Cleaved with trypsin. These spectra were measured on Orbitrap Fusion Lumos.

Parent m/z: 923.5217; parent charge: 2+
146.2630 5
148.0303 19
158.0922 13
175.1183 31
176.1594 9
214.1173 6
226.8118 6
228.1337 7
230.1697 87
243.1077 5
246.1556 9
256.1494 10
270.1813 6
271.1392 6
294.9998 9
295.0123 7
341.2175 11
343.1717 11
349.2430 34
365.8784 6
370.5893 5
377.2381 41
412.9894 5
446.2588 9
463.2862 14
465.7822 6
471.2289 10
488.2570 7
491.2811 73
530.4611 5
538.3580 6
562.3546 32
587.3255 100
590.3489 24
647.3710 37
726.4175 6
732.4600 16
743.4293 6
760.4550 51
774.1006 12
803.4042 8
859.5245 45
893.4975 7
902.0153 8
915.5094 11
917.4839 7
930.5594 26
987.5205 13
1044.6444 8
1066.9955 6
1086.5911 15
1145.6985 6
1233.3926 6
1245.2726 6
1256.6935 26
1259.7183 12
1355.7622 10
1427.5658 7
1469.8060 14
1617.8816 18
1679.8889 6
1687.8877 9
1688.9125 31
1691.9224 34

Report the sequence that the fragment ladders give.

A precursor at m/z 923.5217 with charge 2+ means a neutral mass of 1845.029 Da.

The y ladder begins at 19.018 (water plus a proton) and is read from the C-terminus:
y1 175.1183: +156.1005 = R
y2 246.1556: +71.0373 = A
y4 488.2570: +242.1014 = a gap that may be N + Q (this step gives no order)
y5 587.3255: +99.0685 = V
y7 803.4042: +216.0787 = a gap that may be D + T, or E + S (this step gives no order)
y9 987.5205: +184.1163 = a gap that may be A + L/I (this step gives no order)
y10 1086.5911: +99.0706 = V
y12 1256.6935: +170.1024 = a gap that may be A + V, or G + L/I (this step gives no order)
y13 1355.7622: +99.0687 = V
y14 1469.8060: +114.0438 = N
From the end of the y ladder to the whole peptide (MH+): 376.23 = F with the terminal +229.16

b series from the N-terminal end, starting value H+ (1.007):
b1 377.2381: +376.2308 = F with the terminal +229.16
b2 491.2811: +114.0430 = N
b3 590.3489: +99.0678 = V
b4 647.3710: +57.0221 = G
b5 760.4550: +113.0840 = L/I
b6 859.5245: +99.0695 = V
b7 930.5594: +71.0349 = A
b ion 1259.7183: +329.1589 = an unresolved gap

Given the precursor mass, the b ion at 930.5594 and the y ion at 803.4042 break bonds that are 113.08 apart: L/I

Reading, N- to C-terminus: [TMT6plex]-FNVGLVAL(216.0787 Da)V(242.1014 Da)AR (unresolved stretches are given as masses). Each L may be isoleucine.

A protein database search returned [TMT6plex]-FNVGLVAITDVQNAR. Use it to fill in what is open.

216.0787 = TD (calculated 216.075)
242.1014 = QN (calculated 242.102)
Whole peptide: calculated 1845.031 Da, measured 1845.029.

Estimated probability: 99%
Annotation: 158.0922 = y1-NH3, 175.1183 = y1, 214.1173 = internal NV, 228.1337 = internal VQ, 230.1697 = whole tag, 243.1077 = internal QN, 246.1556 = y2, 270.1813 = internal VGL, 271.1392 = internal NVG, 341.2175 = internal GLVA, 343.1717 = y3-NH3, 349.2430 = a1, 377.2381 = b1, 463.2862 = a2, 471.2289 = y4-NH3, 488.2570 = y4, 491.2811 = b2, 562.3546 = a3, 587.3255 = y5, 590.3489 = b3, 647.3710 = b4, 732.4600 = a5, 743.4293 = b5-NH3, 760.4550 = b5, 803.4042 = y7, 859.5245 = b6, 930.5594 = b7, 987.5205 = y9, 1086.5911 = y10, 1256.6935 = y12, 1259.7183 = b10, 1355.7622 = y13, 1469.8060 = y14